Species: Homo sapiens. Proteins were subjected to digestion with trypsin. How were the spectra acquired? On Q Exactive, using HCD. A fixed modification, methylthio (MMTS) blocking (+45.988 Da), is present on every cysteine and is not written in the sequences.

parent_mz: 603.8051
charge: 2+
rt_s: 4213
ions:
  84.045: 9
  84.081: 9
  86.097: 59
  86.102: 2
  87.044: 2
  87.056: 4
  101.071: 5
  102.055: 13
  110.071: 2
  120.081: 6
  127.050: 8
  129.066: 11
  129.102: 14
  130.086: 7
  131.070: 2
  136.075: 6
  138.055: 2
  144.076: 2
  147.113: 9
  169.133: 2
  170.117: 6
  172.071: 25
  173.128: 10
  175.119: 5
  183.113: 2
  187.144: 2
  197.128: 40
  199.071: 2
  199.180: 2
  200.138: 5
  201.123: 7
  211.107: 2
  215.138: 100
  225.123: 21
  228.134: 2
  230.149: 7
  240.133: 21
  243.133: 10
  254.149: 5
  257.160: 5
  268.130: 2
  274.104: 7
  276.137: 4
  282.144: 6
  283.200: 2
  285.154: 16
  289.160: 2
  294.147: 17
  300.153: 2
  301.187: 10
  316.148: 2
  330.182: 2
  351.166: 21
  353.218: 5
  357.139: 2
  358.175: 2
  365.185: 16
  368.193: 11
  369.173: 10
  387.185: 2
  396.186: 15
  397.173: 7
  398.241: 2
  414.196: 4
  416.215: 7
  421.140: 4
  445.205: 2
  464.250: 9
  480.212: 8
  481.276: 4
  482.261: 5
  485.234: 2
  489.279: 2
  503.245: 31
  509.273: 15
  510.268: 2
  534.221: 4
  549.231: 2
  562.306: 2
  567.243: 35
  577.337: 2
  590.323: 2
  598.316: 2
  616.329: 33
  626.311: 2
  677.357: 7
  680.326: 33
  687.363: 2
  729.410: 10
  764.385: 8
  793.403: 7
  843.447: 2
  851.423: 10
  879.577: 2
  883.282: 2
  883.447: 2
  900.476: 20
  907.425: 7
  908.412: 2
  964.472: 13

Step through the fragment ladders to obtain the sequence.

Precursor (2+) at m/z 603.8051: neutral mass 1205.596 Da.

The y series is read from the C-terminus and starts from water plus a proton (19.018):
y1 147.113: +128.095 = K
y2 294.147: +147.034 = M(+15.99)
y3 365.185: +71.038 = A
y4 480.212: +115.027 = D
y5 567.243: +87.031 = S
y6 680.326: +113.083 = L/I
y7 793.403: +113.077 = L/I
y9 964.472: +171.069 = a gap, perhaps G + N
Gap between the last y ion and the whole peptide (MH+): 242.13 = a gap, perhaps E + L/I, or K + N

Series: b; read from: N-terminus; start: a proton (1.007):
b2 243.133: +242.126 = a gap, perhaps E + L/I, or K + N
b3 300.153: +57.020 = G
b4 414.196: +114.043 = N

Combined: [242.126 Da]GNLLSDAM[Oxidation]K. These steps give only the mass of each gap. L = Leu or Ile.

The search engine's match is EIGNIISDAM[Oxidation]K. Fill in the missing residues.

242.126 Da is EI, whose residues add up to 242.127.
Calculated mass 1205.596 Da; observed 1205.596 Da.

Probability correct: 99%
Peak labels:
84.045: Imm-E-H2O
84.081: Imm-K-NH3
86.097: Imm-L/I
87.056: Imm-N
102.055: a1
129.102: y1-H2O
130.086: y1-NH3
144.076: internal GN-CO
147.113: y1
172.071: internal GN
173.128: internal IS-CO
183.113: internal IS-H2O
200.138: internal NI-CO
201.123: internal IS
215.138: a2
225.123: b2-H2O
228.134: internal NI
230.149: y2-CH4SO
243.133: b2
274.104: internal SDA
276.137: y2-H2O
282.144: b3-H2O
285.154: internal IGN
294.147: y2
300.153: b3
301.187: y3-CH4SO
316.148: internal ISD
365.185: y3
387.185: internal ISDA
396.186: b4-H2O
397.173: b4-NH3
398.241: internal IGNI
414.196: b4
416.215: y4-CH4SO
421.140: internal SDAM[Oxidation]
480.212: y4
503.245: y5-CH4SO
509.273: b5-H2O
549.231: y5-H2O
567.243: y5
616.329: y6-CH4SO
680.326: y6
729.410: y7-CH4SO
793.403: y7
900.476: y9-CH4SO
964.472: y9